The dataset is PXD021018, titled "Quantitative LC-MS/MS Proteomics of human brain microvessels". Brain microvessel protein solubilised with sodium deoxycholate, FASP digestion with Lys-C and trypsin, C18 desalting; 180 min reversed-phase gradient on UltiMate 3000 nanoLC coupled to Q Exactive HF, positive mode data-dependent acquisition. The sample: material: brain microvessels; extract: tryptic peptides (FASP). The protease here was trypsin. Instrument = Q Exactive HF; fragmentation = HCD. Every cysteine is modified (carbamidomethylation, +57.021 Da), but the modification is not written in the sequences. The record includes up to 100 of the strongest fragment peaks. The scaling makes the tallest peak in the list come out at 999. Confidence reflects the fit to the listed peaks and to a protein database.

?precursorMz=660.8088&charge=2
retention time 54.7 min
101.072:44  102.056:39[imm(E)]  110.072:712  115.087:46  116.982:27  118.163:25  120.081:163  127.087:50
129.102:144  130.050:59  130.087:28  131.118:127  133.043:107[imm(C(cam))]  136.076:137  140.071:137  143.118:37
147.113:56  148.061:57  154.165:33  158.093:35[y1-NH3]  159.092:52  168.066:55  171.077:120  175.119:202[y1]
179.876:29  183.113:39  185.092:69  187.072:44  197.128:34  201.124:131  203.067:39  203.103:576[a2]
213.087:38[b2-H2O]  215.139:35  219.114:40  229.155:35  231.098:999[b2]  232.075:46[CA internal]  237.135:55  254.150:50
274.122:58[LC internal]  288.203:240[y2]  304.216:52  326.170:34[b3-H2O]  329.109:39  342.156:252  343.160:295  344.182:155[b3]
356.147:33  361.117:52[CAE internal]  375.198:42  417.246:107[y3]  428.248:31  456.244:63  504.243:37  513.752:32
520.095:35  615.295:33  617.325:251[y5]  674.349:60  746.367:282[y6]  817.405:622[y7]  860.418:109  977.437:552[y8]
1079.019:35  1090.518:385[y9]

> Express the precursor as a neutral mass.
Take the m/z, subtract 1.00728, multiply what remains by 2, and you get 1319.603 Da.

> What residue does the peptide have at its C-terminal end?
Residue: arginine (R).

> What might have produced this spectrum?
1) TELCAEAEELR 0.99

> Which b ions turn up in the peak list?
b2 and b3.

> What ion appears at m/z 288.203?
What appears at m/z 288.203 is y2, namely the last 2 residues (LR), charge 1+.

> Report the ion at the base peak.
m/z 231.098 = b2; the first 2 residues (TE), charge 1+.

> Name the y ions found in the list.
y1, y2, y3, y5, y6, y7, y8 and y9.